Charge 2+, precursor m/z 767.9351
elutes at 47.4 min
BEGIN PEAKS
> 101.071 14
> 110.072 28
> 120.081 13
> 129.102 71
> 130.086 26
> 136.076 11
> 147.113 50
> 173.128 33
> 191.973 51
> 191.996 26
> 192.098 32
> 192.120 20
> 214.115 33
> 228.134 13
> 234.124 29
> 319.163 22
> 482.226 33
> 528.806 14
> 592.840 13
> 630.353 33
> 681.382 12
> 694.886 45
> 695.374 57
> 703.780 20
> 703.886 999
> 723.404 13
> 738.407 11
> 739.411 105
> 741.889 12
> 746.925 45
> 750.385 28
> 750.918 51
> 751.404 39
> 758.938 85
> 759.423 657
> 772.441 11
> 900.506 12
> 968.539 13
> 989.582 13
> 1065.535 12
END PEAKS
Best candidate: NFQRILQRQGFK
Estimated confidence: 0.99
Elemental formula: C69H111N23O17
Intensity explained: 37%
Cleavages seen: 6 of 11
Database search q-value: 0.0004
Protein match: Dihydrolipoyl dehydrogenase, mitochondrial (Dld, O08749)
Protein's organism: Mus musculus
Neutral mass: 1533.856 Da
Order taken from the database: N1-R4, G10-F11
Annotated peaks: 147.113 y1; 989.582 y8; 772.441 b6; 900.506 b7; 528.806 b8 2+; 592.840 b9 2+; 694.886 b11 2+; 129.102 y1-H2O; 130.086 y1-NH3; 234.124 a2; 758.938 prec-H2O 2+; 759.423 prec-NH3 2+; 101.071 immonium Q; 120.081 immonium F

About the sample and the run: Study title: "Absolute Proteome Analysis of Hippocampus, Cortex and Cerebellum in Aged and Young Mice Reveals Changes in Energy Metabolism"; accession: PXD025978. Biological source: Mus musculus. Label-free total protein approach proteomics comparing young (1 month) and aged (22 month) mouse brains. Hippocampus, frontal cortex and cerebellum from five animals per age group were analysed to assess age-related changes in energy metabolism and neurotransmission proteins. Experimental condition: strain: C57BL/10J; extract: SDS lysate, MED FASP LysC and trypsin digest. Digestion protease: trypsin. Fragment spectra were generated by HCD and measured on Q Exactive HF.